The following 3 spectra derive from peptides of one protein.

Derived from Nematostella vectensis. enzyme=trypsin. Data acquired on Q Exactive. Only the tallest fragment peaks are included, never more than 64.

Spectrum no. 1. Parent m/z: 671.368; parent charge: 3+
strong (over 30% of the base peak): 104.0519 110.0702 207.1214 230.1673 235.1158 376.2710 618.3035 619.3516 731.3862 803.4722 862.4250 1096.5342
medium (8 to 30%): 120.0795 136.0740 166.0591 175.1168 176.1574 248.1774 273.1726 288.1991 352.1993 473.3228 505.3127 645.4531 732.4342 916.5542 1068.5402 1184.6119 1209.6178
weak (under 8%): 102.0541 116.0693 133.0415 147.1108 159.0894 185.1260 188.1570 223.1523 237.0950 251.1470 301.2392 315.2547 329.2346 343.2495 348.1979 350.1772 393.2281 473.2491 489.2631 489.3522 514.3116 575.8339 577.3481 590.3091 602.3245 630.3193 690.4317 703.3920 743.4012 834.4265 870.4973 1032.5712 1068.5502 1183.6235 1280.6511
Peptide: [TMT6plex]-VC[Carbamidomethyl]EIMPHIAINEK[TMT6plex] (prob. 0.99)
Peak assignments:
102.0541 → imm. E
104.0519 → imm. M
110.0702 → imm. H
133.0415 → imm. C(cam)
185.1260 → internal IA
207.1214 → internal PH-CO
223.1523 → internal HI-CO
230.1673 → cleaved tag
235.1158 → internal PH
251.1470 → internal HI
301.2392 → a1
329.2346 → b1
348.1979 → internal PHI
376.2710 → y1
489.2631 → b2
505.3127 → y2
575.8339 → y8++
590.3091 → a3
602.3245 → y3-NH3
618.3035 → b3
619.3516 → y3
703.3920 → a4
731.3862 → b4
732.4342 → y4
803.4722 → y5
834.4265 → a5
862.4250 → b5
916.5542 → y6
1068.5402 → a7
1096.5342 → b7
1209.6178 → b8
1280.6511 → b9

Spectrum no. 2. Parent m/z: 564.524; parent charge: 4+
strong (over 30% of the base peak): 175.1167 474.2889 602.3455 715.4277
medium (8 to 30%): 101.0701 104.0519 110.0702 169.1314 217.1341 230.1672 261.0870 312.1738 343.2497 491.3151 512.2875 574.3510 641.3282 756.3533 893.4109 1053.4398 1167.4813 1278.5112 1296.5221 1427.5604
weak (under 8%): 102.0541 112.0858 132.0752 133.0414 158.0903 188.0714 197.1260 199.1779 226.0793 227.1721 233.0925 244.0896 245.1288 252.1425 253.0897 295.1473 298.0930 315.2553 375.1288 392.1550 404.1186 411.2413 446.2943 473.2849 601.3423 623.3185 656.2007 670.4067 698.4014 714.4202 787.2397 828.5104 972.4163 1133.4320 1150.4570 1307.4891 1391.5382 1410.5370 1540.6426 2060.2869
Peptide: [TMT6plex]-IMQILMENC[Carbamidomethyl]HDETVHR (prob. 0.99)
Peak assignments:
101.0701 → imm. Q
102.0541 → imm. E
104.0519 → imm. M
110.0702 → imm. H
112.0858 → imm. R-NH3
133.0414 → imm. C(cam)
158.0903 → y1-NH3
175.1167 → y1
199.1779 → internal IL-CO
217.1341 → internal LM-CO
226.0793 → internal EN-H2O
227.1721 → internal IL
230.1672 → cleaved tag
233.0925 → internal ME-CO
244.0896 → internal EN
245.1288 → internal LM
253.0897 → internal HD
261.0870 → internal ME
295.1473 → y2-NH3
298.0930 → internal C[Carbamidomethyl]H
312.1738 → y2
315.2553 → a1
343.2497 → b1
375.1288 → internal MEN
404.1186 → internal ENC[Carbamidomethyl]
411.2413 → y3
446.2943 → a2
474.2889 → b2
512.2875 → y4
574.3510 → a3
602.3455 → b3
623.3185 → y5-H2O
641.3282 → y5
698.4014 → b4-NH3
715.4277 → b4
756.3533 → y6
828.5104 → b5
893.4109 → y7
1053.4398 → y8
1150.4570 → y9-NH3
1167.4813 → y9
1278.5112 → y10-H2O
1296.5221 → y10
1410.5370 → y11-NH3
1427.5604 → y11
1540.6426 → y12

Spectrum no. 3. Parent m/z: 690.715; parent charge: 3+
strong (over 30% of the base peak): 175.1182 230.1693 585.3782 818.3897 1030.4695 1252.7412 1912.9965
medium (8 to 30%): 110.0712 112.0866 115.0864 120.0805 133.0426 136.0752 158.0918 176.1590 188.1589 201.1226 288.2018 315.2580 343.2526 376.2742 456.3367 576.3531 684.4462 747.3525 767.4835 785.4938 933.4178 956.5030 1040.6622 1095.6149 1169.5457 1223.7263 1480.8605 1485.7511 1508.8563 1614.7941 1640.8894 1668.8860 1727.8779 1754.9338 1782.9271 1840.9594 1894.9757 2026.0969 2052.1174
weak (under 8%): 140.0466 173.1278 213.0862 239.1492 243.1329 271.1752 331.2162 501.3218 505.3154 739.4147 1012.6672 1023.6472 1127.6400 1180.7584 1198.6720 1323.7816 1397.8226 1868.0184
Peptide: [TMT6plex]-LLEVTVRPDAGQC[Carbamidomethyl]NLR (prob. 0.99)
Peak assignments:
112.0866 → imm. R-NH3
133.0426 → imm. C(cam)
158.0918 → y1-NH3
173.1278 → internal VT-CO
175.1182 → y1
201.1226 → internal VT
213.0862 → internal PD
230.1693 → cleaved tag
243.1329 → internal LE
271.1752 → y2-NH3
288.2018 → y2
315.2580 → a1
343.2526 → b1
456.3367 → b2
585.3782 → b3
684.4462 → b4
747.3525 → y6
767.4835 → b5-H2O
785.4938 → b5
818.3897 → y7
933.4178 → y8
1012.6672 → a7
1030.4695 → y9
1040.6622 → b7
1169.5457 → y10-NH3
1252.7412 → b9
1323.7816 → b10
1480.8605 → a12
1485.7511 → y13
1508.8563 → b12
1614.7941 → y14
1640.8894 → a13
1668.8860 → b13
1727.8779 → y15
1754.9338 → a14
1782.9271 → b14

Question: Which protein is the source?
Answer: Importin N-terminal domain-containing protein (NEMVEDRAFT_v1g182805, A7RWP4).

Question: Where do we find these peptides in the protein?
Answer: VCEIMPHIAINEK (434-446), LLEVTVRPDAGQCNLR (509-524), IMQILMENCHDETVHR (692-707).

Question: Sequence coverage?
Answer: covered=45; length=875 residues; coverage=5%